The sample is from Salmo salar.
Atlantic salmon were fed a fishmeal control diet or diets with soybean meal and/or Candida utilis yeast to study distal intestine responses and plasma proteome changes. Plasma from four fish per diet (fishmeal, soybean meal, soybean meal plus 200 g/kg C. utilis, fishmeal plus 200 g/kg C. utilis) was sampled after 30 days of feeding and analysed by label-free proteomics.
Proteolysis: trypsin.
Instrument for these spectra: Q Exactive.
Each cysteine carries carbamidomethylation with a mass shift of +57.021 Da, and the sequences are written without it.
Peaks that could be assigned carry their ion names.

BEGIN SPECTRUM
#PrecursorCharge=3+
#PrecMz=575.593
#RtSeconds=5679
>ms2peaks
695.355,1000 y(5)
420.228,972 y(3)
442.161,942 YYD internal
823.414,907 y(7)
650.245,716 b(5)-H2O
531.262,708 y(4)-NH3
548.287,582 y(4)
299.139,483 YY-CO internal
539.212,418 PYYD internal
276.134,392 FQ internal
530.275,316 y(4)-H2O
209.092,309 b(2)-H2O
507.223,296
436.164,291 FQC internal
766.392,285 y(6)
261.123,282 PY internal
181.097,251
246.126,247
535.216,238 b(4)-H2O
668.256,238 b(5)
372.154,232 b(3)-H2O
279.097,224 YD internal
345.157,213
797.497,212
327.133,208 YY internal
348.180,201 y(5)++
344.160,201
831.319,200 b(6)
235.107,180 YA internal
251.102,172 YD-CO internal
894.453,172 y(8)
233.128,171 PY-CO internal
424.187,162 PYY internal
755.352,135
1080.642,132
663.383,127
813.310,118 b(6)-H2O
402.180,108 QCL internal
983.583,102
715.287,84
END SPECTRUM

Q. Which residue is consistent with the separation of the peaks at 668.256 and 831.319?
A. A residue mass of 163.063, that of tyrosine (Y), matches the observed gap of 163.063.

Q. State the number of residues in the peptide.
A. Its length is 14 residues.

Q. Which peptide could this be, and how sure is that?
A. EPYYDYAGAFQCLK [high, 99%]

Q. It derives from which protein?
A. Serotransferrin-1 (tf1, P80426), residues 196 to 209; number of other genes with the same peptide: 3.